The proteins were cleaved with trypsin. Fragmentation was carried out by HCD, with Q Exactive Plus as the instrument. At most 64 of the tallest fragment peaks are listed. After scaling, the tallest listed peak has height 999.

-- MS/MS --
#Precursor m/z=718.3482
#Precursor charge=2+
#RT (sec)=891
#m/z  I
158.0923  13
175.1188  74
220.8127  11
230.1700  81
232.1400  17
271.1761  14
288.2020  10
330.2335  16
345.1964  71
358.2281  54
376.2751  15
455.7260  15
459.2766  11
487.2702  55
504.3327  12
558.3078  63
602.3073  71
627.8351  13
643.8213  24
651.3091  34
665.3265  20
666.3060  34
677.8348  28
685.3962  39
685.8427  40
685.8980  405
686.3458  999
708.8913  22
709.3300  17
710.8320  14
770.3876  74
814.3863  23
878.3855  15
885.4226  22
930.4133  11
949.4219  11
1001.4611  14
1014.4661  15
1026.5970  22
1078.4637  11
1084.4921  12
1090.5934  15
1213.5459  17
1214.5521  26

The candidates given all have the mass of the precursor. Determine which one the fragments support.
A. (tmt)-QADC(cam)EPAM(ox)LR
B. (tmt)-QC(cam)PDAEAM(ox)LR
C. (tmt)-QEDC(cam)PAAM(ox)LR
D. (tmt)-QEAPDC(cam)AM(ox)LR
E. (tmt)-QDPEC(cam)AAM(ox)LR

Selected: D, (tmt)-QEAPDC(cam)AM(ox)LR.

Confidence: 99%
Peak identities: 686.3458 -> p-CH4SO²⁺, 230.1700 -> cleaved tag, 175.1188 -> y1, 770.3876 -> b5, 602.3073 -> y5-CH4SO, 558.3078 -> b3, 487.2702 -> b2, 358.2281 -> b1, 666.3060 -> y5, 814.3863 -> y7-CH4SO, 885.4226 -> y8-CH4SO, 330.2335 -> a1, 878.3855 -> y7, 1014.4661 -> y9-CH4SO, 1001.4611 -> b7, 271.1761 -> y2-NH3, 158.0923 -> y1-NH3, 1084.4921 -> b8-CH4SO, 459.2766 -> a2, 1078.4637 -> y9, 930.4133 -> b6, 949.4219 -> y8, 288.2020 -> y2